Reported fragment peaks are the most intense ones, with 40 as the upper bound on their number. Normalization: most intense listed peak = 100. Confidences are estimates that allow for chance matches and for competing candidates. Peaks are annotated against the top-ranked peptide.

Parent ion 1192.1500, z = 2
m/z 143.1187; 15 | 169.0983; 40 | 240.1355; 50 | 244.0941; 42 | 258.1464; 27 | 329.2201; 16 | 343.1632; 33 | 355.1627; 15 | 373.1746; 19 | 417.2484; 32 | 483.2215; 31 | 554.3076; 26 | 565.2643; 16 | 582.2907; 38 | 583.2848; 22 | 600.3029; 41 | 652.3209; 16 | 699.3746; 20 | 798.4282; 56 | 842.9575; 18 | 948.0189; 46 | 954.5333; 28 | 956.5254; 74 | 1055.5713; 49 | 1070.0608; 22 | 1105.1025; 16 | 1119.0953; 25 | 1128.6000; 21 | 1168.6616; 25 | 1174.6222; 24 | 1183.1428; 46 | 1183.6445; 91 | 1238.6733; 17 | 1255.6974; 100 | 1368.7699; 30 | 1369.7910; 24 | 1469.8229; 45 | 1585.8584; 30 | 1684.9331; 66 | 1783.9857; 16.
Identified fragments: 417.2484 [y4]; 554.3076 [y5]; 798.4282 [y7]; 954.5333 [y8]; 1055.5713 [y9]; 1168.6616 [y10]; 1255.6974 [y11]; 1368.7699 [y12]; 1469.8229 [y13]; 1684.9331 [y15]; 842.9575 [y15++]; 1783.9857 [y16]; 956.5254 [y17++]; 258.1464 [b3]; 600.3029 [b6]; 699.3746 [b7]; 1128.6000 [b11]; 1585.8584 [b15]; 1119.0953 [b21++]; 1238.6733 [y11-NH3]; 948.0189 [y17-NH3++]; 169.0983 [b2-H2O]; 240.1355 [b3-H2O]; 582.2907 [b6-H2O]; 583.2848 [b6-NH3]; 1183.1428 [prec-H2O++]; 1183.6445 [prec-NH3++]; 244.0941 [DQ internal]; 343.1632 [VDQ internal]; 373.1746 [SAVD internal]; 652.3209 [PFHNGV internal]
Peptide matches:
#1 VSAVDQVSQTISLTRPFHNGVK: 99%
PTMs: none; Protein's organism: Homo sapiens; Neutral mass: 2382.285 Da; Order not shown by the fragments: V1-A3, V4-D5, S8-Q9, P16-F17, N19-V21

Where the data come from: Organism of origin: Homo sapiens. Protein digestion was performed with trypsin. Acquired with HCD fragmentation.